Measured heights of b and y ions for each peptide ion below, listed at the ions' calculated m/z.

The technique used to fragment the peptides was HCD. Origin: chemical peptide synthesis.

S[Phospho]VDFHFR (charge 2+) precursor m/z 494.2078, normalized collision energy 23
175.1190 17 = y1
267.0740 15 = b2
303.6610 24 = y4(2+)
322.1874 54 = y2
361.1745 92 = y5(2+)
382.1010 14 = b3
410.7086 45 = y6(2+)
459.2463 63 = y3
529.1694 2 = b4
606.3147 87 = y4
666.2283 12 = b5
721.3416 100 = y5
813.2968 4 = b6
820.4100 4 = y6

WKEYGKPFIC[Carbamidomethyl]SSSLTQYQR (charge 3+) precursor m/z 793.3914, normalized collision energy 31
175.1190 100 = y1
303.1775 14 = y2
315.1815 29 = b2
444.2242 57 = b3
466.2408 29 = y3
594.2994 29 = y4
615.2826 14 = y10(2+)
664.3090 14 = b5
695.3471 71 = y5
785.8716 29 = b13(2+)
792.4039 29 = b6
808.4312 29 = y6
857.9327 14 = y14(2+)
895.4632 57 = y7
967.9751 29 = y16(2+)
982.4952 57 = y8
1032.4963 57 = y17(2+)
1069.5272 86 = y9
1229.5579 100 = y10
1342.6420 14 = y11
1586.7632 71 = y13

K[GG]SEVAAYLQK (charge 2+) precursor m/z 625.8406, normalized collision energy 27
147.1128 37 = y1
275.1714 30 = y2
330.1772 37 = b2
388.2554 42 = y3
459.2198 31 = b3
551.3188 40 = y4
558.2882 32 = b4
622.3559 38 = y5
629.3253 23 = b5
693.3930 81 = y6
700.3624 23 = b6
792.4614 52 = y7
863.4258 40 = b7
921.5040 100 = y8
976.5098 30 = b8
1008.5360 82 = y9
1104.5684 22 = b9

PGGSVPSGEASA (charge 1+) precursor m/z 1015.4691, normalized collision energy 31
212.1030 8 = b3
299.1350 14 = b4
398.2034 11 = b5
434.1881 2 = y5
495.2562 3 = b6
521.2202 2 = y6
618.2729 100 = y7
717.3414 6 = y8
768.3522 7 = b9
839.3893 5 = b10
926.4214 3 = b11

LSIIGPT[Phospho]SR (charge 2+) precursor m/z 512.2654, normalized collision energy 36
175.1190 27 = y1
201.1234 74 = b2
262.1510 72 = y2
270.6125 8 = y4(2+)
299.1233 7 = y5(2+)
314.2074 18 = b3
355.6653 11 = y6(2+)
540.2178 10 = y4
597.2392 100 = y5
710.3233 43 = y6
823.4073 8 = y7
910.4394 11 = y8

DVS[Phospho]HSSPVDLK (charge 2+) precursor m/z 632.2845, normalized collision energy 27
147.1128 41 = y1
215.1026 3 = b2
260.1969 100 = y2
375.2238 15 = y3
382.1010 4 = b3
441.7376 14 = y8(2+)
519.1599 5 = b4
525.2368 25 = y9(2+)
571.3450 18 = y5
658.3770 14 = y6
745.4091 28 = y7
882.4680 7 = y8
1004.3721 35 = b9
1049.4663 5 = y9
1117.4562 11 = b10

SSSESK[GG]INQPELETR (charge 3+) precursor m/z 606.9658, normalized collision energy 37
175.0713 14 = b2
175.1190 10 = y1
262.1034 1 = b3
276.1666 29 = y2
372.6980 8 = y6(2+)
391.1460 2 = b4
405.2092 8 = y3
478.1780 1 = b5
518.2933 26 = y4
647.3359 21 = y5
720.3159 4 = b6
744.3887 100 = y6
833.4000 4 = b7
872.4472 8 = y7
986.4902 19 = y8
1099.5742 9 = y9

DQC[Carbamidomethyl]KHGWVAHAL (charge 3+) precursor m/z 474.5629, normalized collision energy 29
132.1019 79 = y1
203.1390 61 = y2
244.0928 34 = b2
335.1423 17 = b5(2+)
340.1979 23 = y3
363.6530 9 = b6(2+)
377.2057 4 = y7(2+)
404.1234 6 = b3
411.2350 21 = y4
445.7352 19 = y8(2+)
456.6927 9 = b7(2+)
506.2269 11 = b8(2+)
509.7827 11 = y9(2+)
510.3035 34 = y5
532.2184 6 = b4
541.7454 70 = b9(2+)
589.7980 86 = y10(2+)
610.2749 100 = b10(2+)
645.7935 30 = b11(2+)
669.2773 7 = b5
696.3828 10 = y6
753.4042 27 = y7
890.4631 14 = y8
1082.4836 9 = b9